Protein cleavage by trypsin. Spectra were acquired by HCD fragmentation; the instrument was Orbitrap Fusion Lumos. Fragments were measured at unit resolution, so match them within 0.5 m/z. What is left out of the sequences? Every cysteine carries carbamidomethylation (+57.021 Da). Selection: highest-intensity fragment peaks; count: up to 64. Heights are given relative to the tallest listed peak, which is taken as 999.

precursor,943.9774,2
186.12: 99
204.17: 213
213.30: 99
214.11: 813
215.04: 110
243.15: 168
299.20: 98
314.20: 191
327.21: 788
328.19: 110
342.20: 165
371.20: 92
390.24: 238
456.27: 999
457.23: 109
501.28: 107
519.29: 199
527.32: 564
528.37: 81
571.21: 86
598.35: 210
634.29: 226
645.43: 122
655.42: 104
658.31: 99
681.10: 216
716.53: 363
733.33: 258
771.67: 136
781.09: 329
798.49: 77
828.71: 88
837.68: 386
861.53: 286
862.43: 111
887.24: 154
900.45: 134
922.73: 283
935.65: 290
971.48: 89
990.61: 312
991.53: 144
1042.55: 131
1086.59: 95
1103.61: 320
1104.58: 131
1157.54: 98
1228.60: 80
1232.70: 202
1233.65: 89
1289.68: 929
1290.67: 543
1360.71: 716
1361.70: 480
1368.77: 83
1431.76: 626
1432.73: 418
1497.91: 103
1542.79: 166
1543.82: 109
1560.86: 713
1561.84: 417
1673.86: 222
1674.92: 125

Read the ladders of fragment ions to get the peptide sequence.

The precursor sits at m/z 943.9774 with charge 2+, so the neutral mass is 1885.940 Da.

y series, reading in from the C-terminus, initial value water plus a proton (19.018):
y2 204.17: +185.15 = a gap that could be A + N, or G + K/Q
y3 390.24: +186.07 = W
y4 519.29: +129.05 = E
y5 634.29: +115.00 = D
y6 733.33: +99.04 = V
y7 861.53: +128.20 = K/Q
y8 990.61: +129.08 = E
y9 1103.61: +113.00 = L/I
y10 1232.70: +129.09 = E
y11 1289.68: +56.98 = G
y12 1360.71: +71.03 = A
y13 1431.76: +71.05 = A
y14 1560.86: +129.10 = E
y15 1673.86: +113.00 = L/I
From the last y ion to the intact peptide (MH+): 213.09 = a gap that could be G + R, or N + V

Beginning at a proton (1.007), read the b ions from the N-terminus:
b2 214.11: +213.10 = a gap that could be G + R, or N + V
b3 327.21: +113.10 = L/I
b4 456.27: +129.06 = E
b5 527.32: +71.05 = A
b6 598.35: +71.03 = A
b7 655.42: +57.07 = G
b? 1368.77: +713.35 = a stretch of undetermined residues
b? 1497.91: +129.14 = E
Spacing between the final b ion and MH+ minus water: 371.03 = a stretch of undetermined residues

That gives {213.10}LEAAGELE(K/Q)VDEW{185.15}; these steps do not settle the rest. Each L may be isoleucine.

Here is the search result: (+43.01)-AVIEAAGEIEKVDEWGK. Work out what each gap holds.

(+43.01)-AV weighs 213.111, for the gap of 213.10.
GK weighs 185.116, for the gap of 185.15.
Its calculated mass is 1885.942 Da, and the precursor gives 1885.940.

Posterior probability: 0.90
Peak annotations: 204.17 = y2, 390.24 = y3, 519.29 = y4, 634.29 = y5, 733.33 = y6, 861.53 = y7, 990.61 = y8, 1103.61 = y9, 1232.70 = y10, 1289.68 = y11, 645.43 = y11^2, 1360.71 = y12, 681.10 = y12^2, 1431.76 = y13, 716.53 = y13^2, 1560.86 = y14, 781.09 = y14^2, 1673.86 = y15, 837.68 = y15^2, 887.24 = y16^2, 214.11 = b2, 327.21 = b3, 456.27 = b4, 527.32 = b5, 598.35 = b6, 655.42 = b7, 1368.77 = b13, 1497.91 = b14, 501.28 = y4-H2O, 1086.59 = y9-NH3, 1542.79 = y14-H2O, 299.20 = a3, 186.12 = a2 or y2-H2O, 457.23 = b4 M+1, 528.37 = b5 M+1, 862.43 = y7 M+1, 991.53 = y8 M+1, 1104.58 = y9 M+1, 1233.65 = y10 M+1, 1290.67 = y11 M+1, 1361.70 = y12 M+1, 1432.73 = y13 M+1, 1543.82 = y14-H2O M+1, 1561.84 = y14 M+1, 1674.92 = y15 M+1